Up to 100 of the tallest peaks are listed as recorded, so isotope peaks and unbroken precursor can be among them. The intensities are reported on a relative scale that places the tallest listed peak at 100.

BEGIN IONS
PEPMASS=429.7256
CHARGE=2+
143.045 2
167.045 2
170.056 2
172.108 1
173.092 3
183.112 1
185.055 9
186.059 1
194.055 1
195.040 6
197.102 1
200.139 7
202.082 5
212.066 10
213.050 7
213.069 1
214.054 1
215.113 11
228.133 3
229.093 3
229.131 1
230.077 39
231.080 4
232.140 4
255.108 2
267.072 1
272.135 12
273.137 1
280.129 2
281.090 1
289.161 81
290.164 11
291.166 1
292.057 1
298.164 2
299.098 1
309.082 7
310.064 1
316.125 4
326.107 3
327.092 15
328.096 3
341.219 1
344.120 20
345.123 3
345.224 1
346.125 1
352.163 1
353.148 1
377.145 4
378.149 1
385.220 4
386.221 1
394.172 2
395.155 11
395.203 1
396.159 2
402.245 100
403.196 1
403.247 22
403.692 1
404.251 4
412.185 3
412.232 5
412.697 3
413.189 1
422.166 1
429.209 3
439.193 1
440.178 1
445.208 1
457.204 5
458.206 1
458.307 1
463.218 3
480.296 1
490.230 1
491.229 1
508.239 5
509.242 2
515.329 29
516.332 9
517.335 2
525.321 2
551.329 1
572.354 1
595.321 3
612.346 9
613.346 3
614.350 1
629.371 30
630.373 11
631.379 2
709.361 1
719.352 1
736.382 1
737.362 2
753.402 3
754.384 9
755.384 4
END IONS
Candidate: unidentified

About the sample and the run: Experimental condition: extract: in-gel trypsin digest. These spectra were measured on Q Exactive.